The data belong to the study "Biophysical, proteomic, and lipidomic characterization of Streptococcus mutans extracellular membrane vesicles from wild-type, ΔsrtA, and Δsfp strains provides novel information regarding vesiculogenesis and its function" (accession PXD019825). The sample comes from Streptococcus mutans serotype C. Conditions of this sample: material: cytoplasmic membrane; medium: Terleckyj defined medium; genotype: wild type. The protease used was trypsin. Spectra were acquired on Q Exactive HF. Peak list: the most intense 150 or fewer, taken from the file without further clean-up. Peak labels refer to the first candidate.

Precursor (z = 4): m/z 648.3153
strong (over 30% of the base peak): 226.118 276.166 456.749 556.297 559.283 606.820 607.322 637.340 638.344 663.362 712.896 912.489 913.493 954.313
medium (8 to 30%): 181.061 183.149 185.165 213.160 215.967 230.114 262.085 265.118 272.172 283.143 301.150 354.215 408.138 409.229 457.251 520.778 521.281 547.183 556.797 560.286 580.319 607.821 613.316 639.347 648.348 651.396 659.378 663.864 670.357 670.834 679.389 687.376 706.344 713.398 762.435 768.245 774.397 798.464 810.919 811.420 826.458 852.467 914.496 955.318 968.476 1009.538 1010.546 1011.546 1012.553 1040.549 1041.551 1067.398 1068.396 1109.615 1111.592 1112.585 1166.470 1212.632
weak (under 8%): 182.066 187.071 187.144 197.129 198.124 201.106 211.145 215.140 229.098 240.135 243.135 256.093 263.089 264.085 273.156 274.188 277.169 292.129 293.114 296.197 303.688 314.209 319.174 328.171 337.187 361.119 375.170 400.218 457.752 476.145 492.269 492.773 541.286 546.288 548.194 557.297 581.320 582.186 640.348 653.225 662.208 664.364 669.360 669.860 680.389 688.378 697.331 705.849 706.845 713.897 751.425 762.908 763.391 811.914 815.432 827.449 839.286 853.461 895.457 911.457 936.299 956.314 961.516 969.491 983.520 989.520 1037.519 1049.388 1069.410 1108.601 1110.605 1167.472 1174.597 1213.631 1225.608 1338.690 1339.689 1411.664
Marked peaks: 185.165 int(LV-CO), 187.071 int(AD), 187.144 int(IT-CO), 197.129 int(IT-H2O), 198.124 int(PQ-CO), 213.160 int(LV), 215.140 int(IT), 226.118 int(PQ), 230.114 int(TAG), 265.118 a2, 276.166 y2, 277.169 y2 13C, 293.114 b2, 296.197 int(VIT-H2O), 301.150 int(TAGA), 314.209 int(VIT), 354.215 int(PQK), 361.119 int(DC(+71.04)A), 408.138 b3, 456.749 y8(2+), 457.251 y8(2+) 13C, 457.752 y8(2+) 13C2, 476.145 int(DC(+71.04)AD), 492.269 y9(2+), 492.773 y9(2+) 13C, 520.778 y10(2+), 521.281 y10(2+) 13C, 556.297 y11(2+), 556.797 y11(2+) 13C, 557.297 y11(2+) 13C2, 559.283 y5, 560.286 y5 13C, 582.186 b4, 606.820 y12(2+), 607.322 y12(2+) 13C, 607.821 y12(2+) 13C2, 653.225 b5, 663.362 y13(2+), 663.864 y13(2+) 13C, 664.364 y13(2+) 13C2, 669.360 y6-H2O, 670.357 y20(3+), 687.376 y6, 688.378 y6 13C, 712.896 y14(2+), 713.398 y14(2+) 13C, 713.897 y14(2+) 13C2, 762.435 y15(2+), 768.245 b6, 815.432 y7, 839.286 b7, 895.457 y8-NH3, 912.489 y8, 913.493 y8 13C, 914.496 y8 13C2, 936.299 b8-H2O, 954.313 b8, 955.318 b8 13C, 956.314 b8 13C2, 983.520 y9, 1040.549 y10, 1041.551 y10 13C, 1049.388 b9-H2O, 1067.398 b9, 1068.396 b9 13C, 1111.592 y11, 1166.470 b10, 1167.472 b10 13C, 1212.632 y12, 1213.631 y12 13C
Shortlist:
1. YEDC(+71.04)ADADLVVITAGAPQKPGETR - probable
Chemical formula: C110H176N30O40S | Calculated monoisotopic mass: 2589.2381 Da | Mass error: -2.3 ppm | Bond coverage: 19 of 23 | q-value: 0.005 | Protein's organism: Streptococcus mutans | Precursor neutral mass: 2589.232 Da | Order taken from the database: Y1-E2, P20-E22, T23-R24